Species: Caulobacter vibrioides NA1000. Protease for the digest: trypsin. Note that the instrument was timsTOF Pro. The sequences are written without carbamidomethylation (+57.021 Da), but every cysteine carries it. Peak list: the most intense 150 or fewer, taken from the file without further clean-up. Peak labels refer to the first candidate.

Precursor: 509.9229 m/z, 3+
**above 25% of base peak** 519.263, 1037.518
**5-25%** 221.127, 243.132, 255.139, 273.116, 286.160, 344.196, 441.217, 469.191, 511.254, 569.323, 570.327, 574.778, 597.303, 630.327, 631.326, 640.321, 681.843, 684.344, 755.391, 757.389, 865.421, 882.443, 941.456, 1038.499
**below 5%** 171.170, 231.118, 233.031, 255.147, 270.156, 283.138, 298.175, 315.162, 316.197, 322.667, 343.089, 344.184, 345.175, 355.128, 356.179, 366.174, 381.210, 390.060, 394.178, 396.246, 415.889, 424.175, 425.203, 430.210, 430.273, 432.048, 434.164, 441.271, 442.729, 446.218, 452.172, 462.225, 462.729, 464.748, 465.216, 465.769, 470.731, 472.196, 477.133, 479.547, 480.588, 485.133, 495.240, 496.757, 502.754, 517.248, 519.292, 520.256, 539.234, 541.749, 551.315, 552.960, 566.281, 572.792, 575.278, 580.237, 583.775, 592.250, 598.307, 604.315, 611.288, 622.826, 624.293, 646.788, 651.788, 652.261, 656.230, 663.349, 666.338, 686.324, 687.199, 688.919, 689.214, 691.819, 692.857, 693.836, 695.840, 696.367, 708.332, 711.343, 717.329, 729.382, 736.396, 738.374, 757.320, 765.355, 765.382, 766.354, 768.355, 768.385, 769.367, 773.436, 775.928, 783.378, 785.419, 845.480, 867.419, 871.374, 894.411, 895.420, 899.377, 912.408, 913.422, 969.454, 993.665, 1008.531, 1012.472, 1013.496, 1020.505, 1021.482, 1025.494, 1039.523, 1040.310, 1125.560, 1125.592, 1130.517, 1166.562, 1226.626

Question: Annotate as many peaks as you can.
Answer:
a(2)+	221.13
y(2)+	255.15
int. PGQ	283.14
int. TLE	344.18
b(3)-H2O+	344.20
int. DKW	430.21
y(3)+	441.22
y(8)-NH3++	462.23
y(8)++	470.73
y(9)++	519.26
y(4)+	569.32
y(10)-H2O++	574.78
y(10)-H2O++ isotope	575.28
y(10)++	583.78
int. PGQADK	597.30
y(11)-H2O++	631.33
y(11)++	640.32
y(5)-H2O+	666.34
y(12)-H2O++	681.84
y(5)+	684.34
y(6)+	755.39
y(7)-H2O+	865.42
b(9)-H2O+	941.46
y(9)-NH3+	1020.51
y(9)+	1037.52
y(10)+	1166.56

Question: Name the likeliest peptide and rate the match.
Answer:
#1 FTLEPGQADKWVH [near certain]

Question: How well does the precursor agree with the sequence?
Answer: Calc. m/z 509.9245, error -3.2 ppm.